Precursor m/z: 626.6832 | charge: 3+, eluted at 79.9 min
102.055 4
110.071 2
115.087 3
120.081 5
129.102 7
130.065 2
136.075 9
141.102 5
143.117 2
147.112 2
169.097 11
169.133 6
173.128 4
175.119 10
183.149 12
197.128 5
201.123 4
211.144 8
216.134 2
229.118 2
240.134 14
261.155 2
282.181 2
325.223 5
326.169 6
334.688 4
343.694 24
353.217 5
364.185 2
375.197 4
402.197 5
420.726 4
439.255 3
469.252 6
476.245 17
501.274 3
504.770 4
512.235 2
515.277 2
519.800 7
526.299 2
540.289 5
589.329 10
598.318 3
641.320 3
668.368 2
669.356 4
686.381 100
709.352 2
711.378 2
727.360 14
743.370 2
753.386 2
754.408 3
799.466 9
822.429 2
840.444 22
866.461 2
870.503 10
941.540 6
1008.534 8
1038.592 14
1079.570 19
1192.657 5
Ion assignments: y1 +R = 175.119; y3 +AE = 375.197; y4 +T = 476.245; y5 +L = 589.329; y6 +P = 686.381; y6^2 = 343.694; y7 +L = 799.466; y8 +A = 870.503; y9 +A = 941.540; y10 +P = 1038.592; y10^2 = 519.800; b2 +SK = 216.134; b4 +AD = 402.197; b6 +PV = 598.318; b7 +E = 727.360; b7^2 = 364.185; b8 +L = 840.444; b8^2 = 420.726; b9^2 +P = 469.252; b10 +A = 1008.534; b10^2 = 504.770; b11 +A = 1079.570; b11^2 = 540.289; b12 +L = 1192.657; y6-H2O = 668.368; y6-NH3 = 669.356; y6-H2O^2 = 334.688; b7-H2O = 709.352; b8-H2O = 822.429; int PA-CO = 141.102; int PA = 169.097; int PV-CO = 169.133; int LP-CO = 183.149; int PV = 197.128; int VE-CO = 201.123; int LP = 211.144; int VE = 229.118; int PAA = 240.134; int LPA = 282.181; int PVE = 326.169; int LPAA = 353.217; int PVEL = 439.255; Imm-E = 102.055
Peptide call: SKADPVELPAALPLTAER
Match confidence: 0.99
Other candidates: none
Modified residues: none; Molecular formula: C83H140N22O27; Theoretical neutral mass: 1877.0258 Da; Explained intensity: 87%; Cleavages seen: 13 of 17; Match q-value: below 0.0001; Precursor neutral mass: 1877.028 Da; Residues the ladder does not order: S1-K2, A3-D4, P5-V6, A16-E17

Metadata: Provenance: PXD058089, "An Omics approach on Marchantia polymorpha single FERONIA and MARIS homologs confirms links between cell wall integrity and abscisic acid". The biological material was derived from Marchantia polymorpha. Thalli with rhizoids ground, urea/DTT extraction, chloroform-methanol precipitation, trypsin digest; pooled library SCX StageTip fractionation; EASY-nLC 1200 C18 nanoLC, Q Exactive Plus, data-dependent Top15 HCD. The sample: run type: fraction series; material: thallus with rhizoids; pooled conditions: Tak-1, Tak-2, Mpfer-1, Mpmri-1; extract: strong cation exchange fractionation; fraction: SCX fraction 8. Proteins were cut into peptides with trypsin. Mass spectrometer Q Exactive Plus, fragmentation HCD.